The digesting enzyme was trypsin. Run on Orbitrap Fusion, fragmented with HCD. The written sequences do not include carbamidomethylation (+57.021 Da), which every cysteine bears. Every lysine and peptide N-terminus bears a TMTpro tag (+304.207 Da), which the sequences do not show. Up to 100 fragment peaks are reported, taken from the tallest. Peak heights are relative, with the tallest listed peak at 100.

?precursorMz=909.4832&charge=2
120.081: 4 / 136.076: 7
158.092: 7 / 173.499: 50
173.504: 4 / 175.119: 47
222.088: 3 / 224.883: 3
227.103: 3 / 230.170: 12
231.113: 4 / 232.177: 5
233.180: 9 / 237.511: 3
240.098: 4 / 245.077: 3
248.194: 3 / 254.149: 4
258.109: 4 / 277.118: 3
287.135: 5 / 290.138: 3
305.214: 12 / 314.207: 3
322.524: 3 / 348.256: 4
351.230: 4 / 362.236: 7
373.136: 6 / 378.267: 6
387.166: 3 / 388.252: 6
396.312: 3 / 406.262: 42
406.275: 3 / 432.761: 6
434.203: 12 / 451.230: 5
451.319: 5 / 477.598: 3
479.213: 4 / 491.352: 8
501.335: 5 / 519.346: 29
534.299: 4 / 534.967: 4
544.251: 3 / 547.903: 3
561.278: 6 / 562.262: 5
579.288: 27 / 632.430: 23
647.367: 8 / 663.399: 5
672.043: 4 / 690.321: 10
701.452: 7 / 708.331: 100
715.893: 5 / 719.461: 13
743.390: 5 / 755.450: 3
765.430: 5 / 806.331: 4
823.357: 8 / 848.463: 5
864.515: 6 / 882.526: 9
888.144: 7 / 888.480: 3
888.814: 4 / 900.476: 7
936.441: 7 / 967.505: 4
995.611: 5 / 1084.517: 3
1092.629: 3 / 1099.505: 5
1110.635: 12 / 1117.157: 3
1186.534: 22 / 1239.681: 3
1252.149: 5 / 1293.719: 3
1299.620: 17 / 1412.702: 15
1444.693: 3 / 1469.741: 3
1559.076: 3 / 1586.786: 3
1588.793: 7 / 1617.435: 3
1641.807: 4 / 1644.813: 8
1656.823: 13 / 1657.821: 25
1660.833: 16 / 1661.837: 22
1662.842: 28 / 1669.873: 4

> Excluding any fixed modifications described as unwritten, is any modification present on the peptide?
No modification to report.

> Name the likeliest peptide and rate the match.
TIISYIDEQFER
Est. probability: 99%

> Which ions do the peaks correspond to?
Imm-F = 120.081, Imm-Y = 136.076, y1-NH3 = 158.092, y1 = 175.119, int(EQ-H2O) = 240.098, int(DE) = 245.077, int(EQ) = 258.109, int(FE) = 277.118, y2-NH3 = 287.135, whole tag = 305.214, int(IIS) = 314.207, int(DEQ) = 373.136, a1 = 378.267, b1 = 406.262, y3-NH3 = 434.203, y3 = 451.230, int(SYID) = 479.213, a2 = 491.352, b2-H2O = 501.335, b2 = 519.346, y4-H2O = 561.278, y4-NH3 = 562.262, y4 = 579.288, b3 = 632.430, y5-H2O = 690.321, b4-H2O = 701.452, y5 = 708.331, b4 = 719.461, y6-NH3 = 806.331, y6 = 823.357, b5-H2O = 864.515, b5 = 882.526, prec-H2O++ = 900.476, y7 = 936.441, b6 = 995.611, b7-H2O = 1092.629, y8 = 1099.505, b7 = 1110.635, y9 = 1186.534, b8 = 1239.681, y10 = 1299.620, y11 = 1412.702